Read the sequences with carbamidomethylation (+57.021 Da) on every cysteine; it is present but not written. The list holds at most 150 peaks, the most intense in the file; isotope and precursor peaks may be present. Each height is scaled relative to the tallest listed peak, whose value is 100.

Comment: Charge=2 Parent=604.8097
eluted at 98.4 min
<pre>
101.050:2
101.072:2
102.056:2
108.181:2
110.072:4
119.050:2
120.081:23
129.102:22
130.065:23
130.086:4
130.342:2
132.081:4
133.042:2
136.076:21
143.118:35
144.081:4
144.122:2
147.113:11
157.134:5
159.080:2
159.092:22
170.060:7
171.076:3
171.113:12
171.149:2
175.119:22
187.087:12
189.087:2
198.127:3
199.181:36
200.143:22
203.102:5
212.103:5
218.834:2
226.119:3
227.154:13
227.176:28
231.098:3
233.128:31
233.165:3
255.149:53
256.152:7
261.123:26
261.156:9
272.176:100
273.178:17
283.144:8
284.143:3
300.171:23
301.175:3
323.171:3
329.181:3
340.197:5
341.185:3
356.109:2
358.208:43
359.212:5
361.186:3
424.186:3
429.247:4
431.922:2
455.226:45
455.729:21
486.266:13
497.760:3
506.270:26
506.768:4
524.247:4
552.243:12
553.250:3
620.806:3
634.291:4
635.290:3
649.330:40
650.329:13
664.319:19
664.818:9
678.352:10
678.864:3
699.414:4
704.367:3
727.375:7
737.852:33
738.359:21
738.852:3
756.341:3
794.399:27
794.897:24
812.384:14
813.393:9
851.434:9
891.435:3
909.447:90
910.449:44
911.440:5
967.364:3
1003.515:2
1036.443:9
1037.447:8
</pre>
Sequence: WLPYYGAPNK (high, 99%)
Mods: none | Formula: C60H81N13O14 | Calculated monoisotopic mass: 1207.6026 Da | Cleavages seen: 7 of 9 | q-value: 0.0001 | Taxon: Macaca mulatta
Peak identities:
- y1-H2O+, 129.102
- y1-NH3+, 130.086
- imm Y, 136.076
- y1+, 147.113
- imm W, 159.092
- internal PN, 212.103
- internal GAP, 226.119
- internal PY-CO, 233.128
- internal PY, 261.123
- y2+, 261.156
- a2+, 272.176
- a2+ iso1, 273.178
- b2+, 300.171
- b2+ iso1, 301.175
- y3-H2O+, 340.197
- y3-NH3+, 341.185
- y3+, 358.208
- y3+ iso1, 359.212
- internal PYY, 424.186
- y4+, 429.247
- y8++, 455.226
- y8++ iso1, 455.729
- y5+, 486.266
- internal PYYGA, 552.243
- internal PYYGA iso1, 553.250
- y6+, 649.330
- y6+ iso1, 650.329
- y8+, 909.447
- y8+ iso1, 910.449

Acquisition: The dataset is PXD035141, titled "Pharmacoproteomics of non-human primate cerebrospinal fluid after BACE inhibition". Sample organism: Macaca mulatta. The sample: material: cerebrospinal fluid. Digestion of the proteins employed trypsin. Which instrument and fragmentation? Q Exactive and HCD.